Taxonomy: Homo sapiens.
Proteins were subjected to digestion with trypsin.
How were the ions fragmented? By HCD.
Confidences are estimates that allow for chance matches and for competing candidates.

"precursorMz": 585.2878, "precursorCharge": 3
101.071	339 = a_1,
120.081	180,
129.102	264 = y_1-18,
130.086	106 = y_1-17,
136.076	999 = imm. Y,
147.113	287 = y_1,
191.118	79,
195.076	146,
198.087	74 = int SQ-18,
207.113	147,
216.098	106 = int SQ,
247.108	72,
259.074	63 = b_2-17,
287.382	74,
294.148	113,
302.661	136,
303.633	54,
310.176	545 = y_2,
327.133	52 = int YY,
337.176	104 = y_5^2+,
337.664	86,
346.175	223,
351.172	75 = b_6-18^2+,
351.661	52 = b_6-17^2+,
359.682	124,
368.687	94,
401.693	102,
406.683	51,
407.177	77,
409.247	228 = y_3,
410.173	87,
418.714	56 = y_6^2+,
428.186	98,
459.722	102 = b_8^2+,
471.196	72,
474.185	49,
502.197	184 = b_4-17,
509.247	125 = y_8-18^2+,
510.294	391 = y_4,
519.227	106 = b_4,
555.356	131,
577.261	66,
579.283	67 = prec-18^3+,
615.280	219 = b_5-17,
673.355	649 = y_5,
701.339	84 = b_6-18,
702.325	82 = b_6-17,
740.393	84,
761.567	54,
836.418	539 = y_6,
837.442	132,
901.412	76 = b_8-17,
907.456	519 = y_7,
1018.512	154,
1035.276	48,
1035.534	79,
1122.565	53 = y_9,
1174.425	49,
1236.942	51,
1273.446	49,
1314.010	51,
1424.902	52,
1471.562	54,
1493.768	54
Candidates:
1) QM[+15.9949]KDISQAYYTVYK: very strong, 99%
Molecular formula: C79H120N18O25S
Calculated monoisotopic mass: 1752.8393 Da
Mass error: +1.3 ppm
Explained intensity: 67%
Protein: Annexin A3 (ANXA3, P12429)
Taxon: Homo sapiens
Neutral mass: 1752.842 Da